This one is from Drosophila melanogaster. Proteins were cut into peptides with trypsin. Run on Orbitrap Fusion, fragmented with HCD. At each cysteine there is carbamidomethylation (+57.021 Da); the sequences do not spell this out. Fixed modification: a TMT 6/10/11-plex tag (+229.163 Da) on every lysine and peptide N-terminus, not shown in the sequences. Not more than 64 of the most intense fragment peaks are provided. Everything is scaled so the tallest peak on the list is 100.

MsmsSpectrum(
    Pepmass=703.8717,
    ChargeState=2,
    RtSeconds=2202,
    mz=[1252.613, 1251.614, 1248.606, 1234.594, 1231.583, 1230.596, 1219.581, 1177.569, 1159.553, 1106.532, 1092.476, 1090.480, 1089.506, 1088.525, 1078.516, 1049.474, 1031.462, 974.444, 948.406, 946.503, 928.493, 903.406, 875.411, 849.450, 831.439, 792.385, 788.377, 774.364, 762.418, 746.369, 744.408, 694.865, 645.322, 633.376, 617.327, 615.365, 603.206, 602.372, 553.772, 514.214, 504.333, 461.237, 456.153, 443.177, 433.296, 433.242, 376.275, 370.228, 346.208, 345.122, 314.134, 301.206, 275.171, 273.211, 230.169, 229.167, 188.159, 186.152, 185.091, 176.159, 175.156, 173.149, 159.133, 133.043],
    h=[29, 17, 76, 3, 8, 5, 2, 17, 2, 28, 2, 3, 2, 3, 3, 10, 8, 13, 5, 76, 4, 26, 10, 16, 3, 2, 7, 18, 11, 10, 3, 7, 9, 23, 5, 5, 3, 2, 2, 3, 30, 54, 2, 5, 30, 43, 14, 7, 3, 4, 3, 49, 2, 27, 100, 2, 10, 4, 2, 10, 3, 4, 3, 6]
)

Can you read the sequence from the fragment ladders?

For precursor m/z 703.8717 and charge 2+: neutral mass 1405.729 Da.

In the y series, reading runs from the C-terminus and begins at water plus a proton (19.018):
y1 376.275: +357.257 = K(+229.16)
y2 433.296: +57.021 = G
y3 504.333: +71.037 = A
y4 633.376: +129.043 = E
y5 762.418: +129.042 = E
y6 849.450: +87.032 = S
y7 946.503: +97.053 = P
y8 1106.532: +160.029 = C(+57.02)
MH+ - last y ion: 300.20 = A with the terminal +229.16

The b series goes from the N-terminus, and its starting value is a proton (1.007):
b1 301.206: +300.199 = A with the terminal +229.16
b2 461.237: +160.031 = C(+57.02)
b4 645.322: +184.085 = a gap, perhaps P + S
b5 774.364: +129.042 = E
b6 903.406: +129.042 = E
b7 974.444: +71.038 = A
b8 1031.462: +57.018 = G
From: last b ion; to: whole peptide (MH+ - H2O); difference: 357.26 = K(+229.16)

Match = ACPSEEAGK, mass (calc.) = 1405.728 Da.

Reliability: secure
Assignments: 133.043 Imm-C(cam) | 185.091 int PS | 230.169 whole tag | 273.211 a1 | 301.206 b1 | 314.134 int PSE | 345.122 int CPS | 376.275 y1 | 433.242 a2 | 433.296 y2 | 443.177 int PSEE | 461.237 b2 | 504.333 y3 | 514.214 int PSEEA | 553.772 y8(2+) | 615.365 y4-H2O | 617.327 a4 | 633.376 y4 | 645.322 b4 | 694.865 prec-H2O(2+) | 744.408 y5-H2O | 746.369 a5 | 762.418 y5 | 774.364 b5 | 831.439 y6-H2O | 849.450 y6 | 875.411 a6 | 903.406 b6 | 928.493 y7-H2O | 946.503 y7 | 974.444 b7 | 1031.462 b8 | 1088.525 y8-H2O | 1089.506 y8-NH3 | 1106.532 y8